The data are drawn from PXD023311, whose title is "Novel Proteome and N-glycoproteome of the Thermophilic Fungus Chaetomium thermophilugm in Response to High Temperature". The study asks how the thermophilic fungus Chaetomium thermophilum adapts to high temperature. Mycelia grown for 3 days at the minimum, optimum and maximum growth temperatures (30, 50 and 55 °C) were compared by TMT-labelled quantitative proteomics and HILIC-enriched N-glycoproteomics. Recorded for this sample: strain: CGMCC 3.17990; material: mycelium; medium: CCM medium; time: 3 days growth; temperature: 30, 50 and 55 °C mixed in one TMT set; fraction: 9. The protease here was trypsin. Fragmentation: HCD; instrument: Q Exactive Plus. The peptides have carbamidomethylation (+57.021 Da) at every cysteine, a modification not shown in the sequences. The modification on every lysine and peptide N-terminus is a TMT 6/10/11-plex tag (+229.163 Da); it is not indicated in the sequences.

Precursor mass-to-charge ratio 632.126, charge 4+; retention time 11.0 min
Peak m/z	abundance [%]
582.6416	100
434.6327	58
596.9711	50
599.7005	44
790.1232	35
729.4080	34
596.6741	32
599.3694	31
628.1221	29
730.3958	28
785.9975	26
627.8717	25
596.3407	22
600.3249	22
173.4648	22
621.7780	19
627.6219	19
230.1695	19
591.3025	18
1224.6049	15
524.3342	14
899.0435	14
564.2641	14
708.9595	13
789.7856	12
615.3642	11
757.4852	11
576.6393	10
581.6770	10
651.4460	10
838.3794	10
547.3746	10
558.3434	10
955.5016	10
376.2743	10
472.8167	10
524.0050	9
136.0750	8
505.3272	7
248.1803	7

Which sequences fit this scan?
TQVGNPEGPN(+0.98)KPNKK, confident

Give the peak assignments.
434.6327 -> y5 3+ | 599.7005 -> y10 3+ | 729.4080 -> b5 | 628.1221 -> p-NH3 4+ isotope | 785.9975 -> y8 2+ | 627.8717 -> p-NH3 4+ | 627.6219 -> p-H2O 4+ | 230.1695 -> intact tag | 1224.6049 -> b10 | 524.3342 -> y8 3+ | 899.0435 -> y10 2+ | 708.9595 -> y6 2+ | 615.3642 -> b4 | 757.4852 -> y7 2+ | 651.4460 -> y5 2+ | 558.3434 -> b3 | 955.5016 -> b7 | 376.2743 -> y1 | 472.8167 -> y4 2+ | 505.3272 -> y7 3+

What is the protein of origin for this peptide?
Fructose-bisphosphate aldolase (CTHT_0050360, G0SD09, Chaetomium thermophilum), residues 291 to 305.